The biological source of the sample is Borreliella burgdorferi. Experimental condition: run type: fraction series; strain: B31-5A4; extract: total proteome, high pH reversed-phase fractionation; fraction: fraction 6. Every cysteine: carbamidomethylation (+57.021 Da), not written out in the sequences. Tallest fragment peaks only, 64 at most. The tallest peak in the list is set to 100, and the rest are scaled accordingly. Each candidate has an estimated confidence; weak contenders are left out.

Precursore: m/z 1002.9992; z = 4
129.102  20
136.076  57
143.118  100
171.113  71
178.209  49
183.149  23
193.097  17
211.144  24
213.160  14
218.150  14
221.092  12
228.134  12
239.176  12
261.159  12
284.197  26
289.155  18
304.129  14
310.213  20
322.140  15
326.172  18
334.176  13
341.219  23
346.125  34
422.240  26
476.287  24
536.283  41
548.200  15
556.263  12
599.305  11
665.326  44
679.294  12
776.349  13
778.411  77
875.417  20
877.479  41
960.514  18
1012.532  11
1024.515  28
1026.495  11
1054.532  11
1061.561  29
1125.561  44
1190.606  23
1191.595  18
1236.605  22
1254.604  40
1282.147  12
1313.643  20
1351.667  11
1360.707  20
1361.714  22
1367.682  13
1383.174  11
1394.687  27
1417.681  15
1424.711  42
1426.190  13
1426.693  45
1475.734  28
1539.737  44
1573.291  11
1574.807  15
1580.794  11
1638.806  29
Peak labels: y2 (218.150), y4 (422.240), y5 (536.283), y6 (665.326), y7 (778.411), y8 (877.479), y9 (1024.515), y10 (1125.561), y11 (1254.604), y12 (1367.682), y13 (1424.711), y14 (1539.737), y15 (1638.806), y27^2 (1426.190), y28^2 (1475.734), y30^2 (1580.794), b2 (171.113), b3 (284.197), b4 (341.219), y1-18 (129.102), y9-64 (960.514), y10-64 (1061.561), y11-64 (1190.606), y11-18 (1236.605), y13-64 (1360.707), y15-64 (1574.807), y27-17^2 (1417.681), a2 (143.118), internal-PI-28 (183.149), internal-GY-28 (193.097), internal-PI (211.144), internal-IV (213.160), internal-GY (221.092), internal-GYT-18 (304.129), internal-PIV (310.213), internal-GYT (322.140), internal-DPI (326.172), internal-LGY (334.176), internal-TED (346.125), internal-PIVSSD (599.305), imm. Y (136.076), y11-64 13C (1191.595), y13-64 13C (1361.714)
Potential peptides:
1) GILGYTEDPIVSSDIKGNSHSSIVDGLETM(ox)VLENGFAK: confident
PTMs: oxidation on M30
Precursor mass error: +0.1 ppm
Bond coverage: 19 of 37
Measured neutral mass: 4007.968 Da
Stretches of unproven order: G1-I2, Y5-D8, P9-I10, S12-I23, G35-F36, A37-K38